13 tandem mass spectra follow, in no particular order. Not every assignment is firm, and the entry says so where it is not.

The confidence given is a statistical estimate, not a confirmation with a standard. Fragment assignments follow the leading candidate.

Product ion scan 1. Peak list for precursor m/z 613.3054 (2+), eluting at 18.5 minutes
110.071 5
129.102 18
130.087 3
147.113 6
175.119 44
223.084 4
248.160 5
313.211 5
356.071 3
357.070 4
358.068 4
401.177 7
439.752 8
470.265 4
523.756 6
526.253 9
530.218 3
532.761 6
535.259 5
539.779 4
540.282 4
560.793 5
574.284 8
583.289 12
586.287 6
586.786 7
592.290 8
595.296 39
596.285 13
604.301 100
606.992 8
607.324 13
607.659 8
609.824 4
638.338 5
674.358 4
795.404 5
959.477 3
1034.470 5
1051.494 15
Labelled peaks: 604.301 = parent-H2O++; 175.119 = y1; 1051.494 = b8; 526.253 = b8++; 401.177 = b3; 110.071 = H immonium; 1034.470 = b8-NH3; 540.282 = y8-H2O++ 13C; 539.779 = y8-H2O++; 530.218 = b4
Peptide: ERDEIRHDR
Match confidence: 0.90

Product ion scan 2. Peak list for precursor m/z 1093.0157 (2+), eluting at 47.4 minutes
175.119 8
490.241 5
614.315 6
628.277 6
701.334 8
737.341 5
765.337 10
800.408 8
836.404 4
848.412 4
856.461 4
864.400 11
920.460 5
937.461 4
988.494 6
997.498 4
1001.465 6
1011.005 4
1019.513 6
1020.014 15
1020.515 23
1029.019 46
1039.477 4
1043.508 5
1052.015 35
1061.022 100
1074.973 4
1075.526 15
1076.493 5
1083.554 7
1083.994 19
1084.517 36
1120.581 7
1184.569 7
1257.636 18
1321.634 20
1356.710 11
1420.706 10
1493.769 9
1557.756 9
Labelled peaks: 1061.022 = parent-CH4SO++; 1084.517 = parent-NH3++; 1321.634 = y12; 1083.994 = parent-H2O++; 1257.636 = y12-CH4SO; 864.400 = b7; 1356.710 = y13-CH4SO; 765.337 = b6; 1420.706 = y13; 1493.769 = y14-CH4SO; 1557.756 = y14; 175.119 = y1; 800.408 = b7-CH4SO; 701.334 = b6-CH4SO; 1184.569 = y11; 1120.581 = y11-CH4SO; 1001.465 = b8; 628.277 = b5; 920.460 = y9; 737.341 = a6; 490.241 = y5; 848.412 = b14++; 856.461 = y9-CH4SO; 937.461 = b8-CH4SO; 836.404 = a7
Peptide: ELM[Oxidation]THHVHTYGLIM[Oxidation]GGSNR
Match confidence: 0.90

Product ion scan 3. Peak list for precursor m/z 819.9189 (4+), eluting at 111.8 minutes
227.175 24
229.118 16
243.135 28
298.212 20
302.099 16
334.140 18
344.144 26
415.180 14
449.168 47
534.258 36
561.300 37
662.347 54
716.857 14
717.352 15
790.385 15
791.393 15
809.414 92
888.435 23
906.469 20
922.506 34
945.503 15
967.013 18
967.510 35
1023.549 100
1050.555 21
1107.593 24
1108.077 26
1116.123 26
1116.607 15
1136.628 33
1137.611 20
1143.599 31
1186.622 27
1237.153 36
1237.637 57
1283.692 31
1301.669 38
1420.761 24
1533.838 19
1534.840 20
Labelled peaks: 1023.549 = y9; 809.414 = y7; 662.347 = y6; 449.168 = b4; 1301.669 = y23++; 561.300 = y5; 1237.153 = y22++; 922.506 = y8; 1136.628 = y10; 1283.692 = y11; 243.135 = internal LE; 1186.622 = y21++; 344.144 = internal DDI; 1420.761 = y12; 227.175 = internal IL; 1107.593 = y19++; 1534.840 = y13 13C; 1533.838 = y13; 334.140 = b3; 302.099 = internal ADD; 229.118 = internal DI; 791.393 = y7-H2O; 415.180 = internal ADDI
Peptide: FADDILETSADSLEHVLHFITIFTGSIER
Match confidence: 0.99

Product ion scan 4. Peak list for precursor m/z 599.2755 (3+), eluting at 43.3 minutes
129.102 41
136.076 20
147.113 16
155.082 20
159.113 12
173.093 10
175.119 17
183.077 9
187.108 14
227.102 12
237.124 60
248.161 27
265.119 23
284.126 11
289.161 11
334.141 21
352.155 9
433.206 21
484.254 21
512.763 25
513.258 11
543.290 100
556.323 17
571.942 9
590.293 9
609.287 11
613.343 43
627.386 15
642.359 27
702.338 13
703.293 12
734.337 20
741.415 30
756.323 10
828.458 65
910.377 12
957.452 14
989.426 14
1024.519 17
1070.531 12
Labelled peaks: 129.102 = y1-H2O; 248.161 = y2; 734.337 = y12++; 147.113 = y1; 702.338 = y12-CH4SO++; 910.377 = b8-NH3; 609.287 = y5; 756.323 = y6; 173.093 = y3-H2O++; 183.077 = b2-NH3
Peptide: QAEPEKEDIM[Oxidation]VM[Oxidation]DTK
Match confidence: 0.90

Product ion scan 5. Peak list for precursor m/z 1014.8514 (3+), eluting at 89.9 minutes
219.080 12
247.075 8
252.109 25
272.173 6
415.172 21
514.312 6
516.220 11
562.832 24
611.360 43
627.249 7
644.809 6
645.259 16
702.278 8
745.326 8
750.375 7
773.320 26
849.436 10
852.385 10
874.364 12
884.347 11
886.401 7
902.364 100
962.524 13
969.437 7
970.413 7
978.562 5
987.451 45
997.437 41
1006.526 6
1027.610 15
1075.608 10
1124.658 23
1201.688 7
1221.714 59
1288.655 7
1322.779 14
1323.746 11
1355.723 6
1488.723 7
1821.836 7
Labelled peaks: 1221.714 = y11; 611.360 = y11++; 562.832 = y10++; 1124.658 = y10; 1027.610 = y9; 1322.779 = y12; 219.080 = a2; 852.385 = b16-NH3++; 247.075 = b2; 745.326 = b14-NH3++; 1821.836 = b17; 514.312 = y9++
Peptide: DMSPLSETEM[Oxidation]ALGKDVTPPPETEVVLIK
Match confidence: 0.55

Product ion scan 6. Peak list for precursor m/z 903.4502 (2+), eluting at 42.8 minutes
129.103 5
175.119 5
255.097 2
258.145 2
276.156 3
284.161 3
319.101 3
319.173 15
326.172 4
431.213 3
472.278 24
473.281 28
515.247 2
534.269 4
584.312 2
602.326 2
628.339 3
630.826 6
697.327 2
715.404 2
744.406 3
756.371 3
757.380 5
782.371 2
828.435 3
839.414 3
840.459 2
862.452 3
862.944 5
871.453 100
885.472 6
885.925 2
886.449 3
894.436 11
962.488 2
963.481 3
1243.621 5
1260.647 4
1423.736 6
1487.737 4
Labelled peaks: 871.453 = parent-CH4SO++; 319.173 = y3; 894.436 = b8; 1423.736 = b13-CH4SO; 630.826 = y12++; 1243.621 = y12-NH3; 175.119 = y1; 1487.737 = b13; 1260.647 = y12; 744.406 = y14++; 756.371 = y7; 319.101 = b2; 255.097 = b2-CH4SO
Peptide: [Acetyl]-M[Oxidation]EVKPPPGRPQPDSGR
Match confidence: 0.90

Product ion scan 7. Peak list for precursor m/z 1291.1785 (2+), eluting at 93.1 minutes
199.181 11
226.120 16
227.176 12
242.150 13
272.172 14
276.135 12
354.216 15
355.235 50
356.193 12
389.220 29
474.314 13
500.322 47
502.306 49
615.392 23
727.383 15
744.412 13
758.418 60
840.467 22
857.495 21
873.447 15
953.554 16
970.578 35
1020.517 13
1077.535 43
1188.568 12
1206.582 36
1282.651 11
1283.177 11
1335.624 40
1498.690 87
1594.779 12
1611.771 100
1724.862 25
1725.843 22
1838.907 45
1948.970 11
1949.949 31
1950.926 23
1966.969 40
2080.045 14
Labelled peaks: 1611.771 = y14; 1498.690 = y13; 758.418 = y7; 355.235 = b3; 502.306 = b4; 500.322 = y4; 1838.907 = y16; 1077.535 = y10; 1966.969 = y17; 1335.624 = y12; 1206.582 = y11; 970.578 = b8; 389.220 = internal LQF; 1724.862 = y15; 615.392 = b5; 840.467 = b7-NH3; 857.495 = b7; 226.120 = internal PQ; 953.554 = b8-NH3; 873.447 = y8; 354.216 = internal PQK; 2080.045 = y18; 242.150 = internal LQ; 1020.517 = y9; 356.193 = internal IQN; 227.176 = b2; 276.135 = internal QF; 1188.568 = y11-H2O; 199.181 = a2; 1282.651 = parent-NH3++
Peptide: LLQFIQNIIYEEGFDGSNPQKK
Match confidence: 0.99

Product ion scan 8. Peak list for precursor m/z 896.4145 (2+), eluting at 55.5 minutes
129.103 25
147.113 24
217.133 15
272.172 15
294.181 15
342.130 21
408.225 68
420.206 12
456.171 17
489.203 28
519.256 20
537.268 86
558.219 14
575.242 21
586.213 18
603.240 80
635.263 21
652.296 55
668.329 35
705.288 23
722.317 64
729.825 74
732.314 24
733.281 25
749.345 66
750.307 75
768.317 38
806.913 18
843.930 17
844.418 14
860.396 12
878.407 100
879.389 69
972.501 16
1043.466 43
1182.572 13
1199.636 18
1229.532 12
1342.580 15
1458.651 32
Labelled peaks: 729.825 = y15++; 749.345 = b8; 1043.466 = y10; 1458.651 = y15; 272.172 = y2
Peptide: FSVPSGSSPGSQSDAEPR
Match confidence: 0.60

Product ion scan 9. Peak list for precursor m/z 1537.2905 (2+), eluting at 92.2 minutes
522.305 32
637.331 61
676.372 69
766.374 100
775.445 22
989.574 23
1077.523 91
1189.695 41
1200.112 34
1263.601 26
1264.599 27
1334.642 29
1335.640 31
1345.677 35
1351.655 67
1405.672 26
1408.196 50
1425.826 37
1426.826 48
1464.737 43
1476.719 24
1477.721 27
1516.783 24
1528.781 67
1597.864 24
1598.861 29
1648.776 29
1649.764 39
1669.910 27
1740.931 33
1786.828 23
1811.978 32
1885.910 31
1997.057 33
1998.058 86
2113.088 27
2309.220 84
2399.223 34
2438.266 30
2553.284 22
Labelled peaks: 766.374 = b7; 1077.523 = b10; 676.372 = y6; 1528.781 = parent-NH3++; 637.331 = b6; 1426.826 = y13 13C; 1189.695 = y11; 1425.826 = y13; 1997.057 = y19; 522.305 = b5; 1335.640 = b12 13C; 1648.776 = b16; 1598.861 = y15 13C; 1334.642 = b12; 1477.721 = b14 13C; 1264.599 = b11 13C; 1405.672 = b13; 1263.601 = b11; 1476.719 = b14; 1597.864 = y15; 989.574 = y9; 775.445 = y7
Peptide: GITLHDEPVDWAAAGDHVSLTLVGMDIIK
Match confidence: 0.90

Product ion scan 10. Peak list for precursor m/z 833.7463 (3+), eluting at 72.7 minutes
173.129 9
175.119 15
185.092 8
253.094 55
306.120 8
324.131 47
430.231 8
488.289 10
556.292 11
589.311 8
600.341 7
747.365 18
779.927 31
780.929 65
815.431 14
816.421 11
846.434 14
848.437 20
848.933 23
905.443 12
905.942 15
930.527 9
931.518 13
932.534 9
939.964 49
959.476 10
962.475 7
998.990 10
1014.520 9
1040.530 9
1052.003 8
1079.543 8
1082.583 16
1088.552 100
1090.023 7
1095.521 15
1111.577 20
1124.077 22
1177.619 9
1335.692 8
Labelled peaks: 1088.552 = y20++; 253.094 = b2; 939.964 = y17++; 324.131 = b3; 1124.077 = y21++; 175.119 = y1; 1177.619 = y10; 185.092 = internal PS; 306.120 = b3-H2O; 1079.543 = y20-H2O++; 589.311 = y10++
Peptide: DHAPSIPTSPFGDSLESSTELRR
Match confidence: 0.60

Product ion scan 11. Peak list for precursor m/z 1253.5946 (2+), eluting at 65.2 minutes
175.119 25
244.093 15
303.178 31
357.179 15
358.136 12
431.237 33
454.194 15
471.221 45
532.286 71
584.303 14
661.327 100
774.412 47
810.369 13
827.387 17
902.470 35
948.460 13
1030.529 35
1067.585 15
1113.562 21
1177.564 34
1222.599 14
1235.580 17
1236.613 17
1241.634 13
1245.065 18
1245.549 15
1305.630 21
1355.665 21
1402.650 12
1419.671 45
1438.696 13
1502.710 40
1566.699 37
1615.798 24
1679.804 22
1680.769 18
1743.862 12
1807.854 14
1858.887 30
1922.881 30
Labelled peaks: 661.327 = y5; 532.286 = y4; 774.412 = y6; 471.221 = b4; 1419.671 = y11; 1502.710 = y12-CH4SO; 1566.699 = y12; 1030.529 = y8; 902.470 = y7; 1177.564 = y9; 431.237 = y3; 303.178 = y2; 1922.881 = y15; 175.119 = y1; 1615.798 = y13-CH4SO; 1679.804 = y13; 1113.562 = y9-CH4SO; 1355.665 = y11-CH4SO; 1305.630 = y10; 1245.065 = parent-NH3++; 827.387 = b7; 244.093 = internal NE; 357.179 = internal NEI; 454.194 = b4-NH3; 584.303 = b5; 1807.854 = y14; 810.369 = b7-NH3; 358.136 = internal NNE; 1402.650 = y11-NH3
Peptide: INNEIDQLM[Oxidation]NQM[Oxidation]QQIETQQR
Match confidence: 0.99

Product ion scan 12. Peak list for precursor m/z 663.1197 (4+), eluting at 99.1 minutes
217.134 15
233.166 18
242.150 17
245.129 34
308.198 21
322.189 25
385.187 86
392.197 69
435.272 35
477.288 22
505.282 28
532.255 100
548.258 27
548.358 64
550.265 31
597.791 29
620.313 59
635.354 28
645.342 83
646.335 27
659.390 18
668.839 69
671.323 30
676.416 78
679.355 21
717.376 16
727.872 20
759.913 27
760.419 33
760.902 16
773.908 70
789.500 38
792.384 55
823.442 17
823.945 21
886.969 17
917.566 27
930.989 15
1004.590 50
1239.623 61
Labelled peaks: 676.416 = y5; 773.908 = b13++; 668.839 = b11++; 548.358 = y4; 1239.623 = b10; 620.313 = b10++; 1004.590 = y9; 789.500 = y6; 435.272 = y3; 917.566 = y8; 322.189 = y2; 308.198 = internal PPL; 823.945 = b14++ 13C; 659.390 = y5-NH3; 242.150 = internal LQ; 823.442 = b14++; 717.376 = b12++; 930.989 = b17++
Peptide: VLLHLTM[Oxidation]HDYPPLVSGALQLLFR
Match confidence: 0.99

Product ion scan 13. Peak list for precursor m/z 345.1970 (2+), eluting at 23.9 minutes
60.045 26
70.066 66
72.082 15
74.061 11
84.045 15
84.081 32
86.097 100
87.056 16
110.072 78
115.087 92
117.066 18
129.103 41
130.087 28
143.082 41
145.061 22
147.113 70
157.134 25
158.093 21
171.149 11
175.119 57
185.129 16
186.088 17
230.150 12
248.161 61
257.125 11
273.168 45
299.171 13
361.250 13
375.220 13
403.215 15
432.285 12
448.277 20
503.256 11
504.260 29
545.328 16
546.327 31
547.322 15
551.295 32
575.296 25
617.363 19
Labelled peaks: 147.113 = y1; 70.066 = P immonium; 248.161 = y2; 273.168 = y5++; 129.103 = y1-H2O; 84.081 = K-NH3 immonium; 130.087 = y1-NH3; 60.045 = a1; 145.061 = b2; 448.277 = y4; 117.066 = a2; 545.328 = y5; 72.082 = V immonium; 230.150 = y2-H2O; 74.061 = T immonium
Peptide: SGPTVTK
Match confidence: 0.95

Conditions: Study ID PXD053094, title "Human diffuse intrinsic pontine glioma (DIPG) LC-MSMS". Organism: Homo sapiens. The study examines how H3.3K27M oncohistones drive CREB5/ID1 expression to sustain stem-like states in diffuse intrinsic pontine glioma cells, and how CREB5 cooperates with BRG1. Flag-tag immunoprecipitation coupled with mass spectrometry was used to identify interaction partners of a Flag-tagged bait, compared with an empty-vector control. The sample: material: anti-Flag immunoprecipitate from whole-cell lysate; extract: Flag affinity pull-down, SDS-PAGE gel bands. Protease: trypsin. Acquisition details: instrument Q Exactive HF, fragmentation HCD.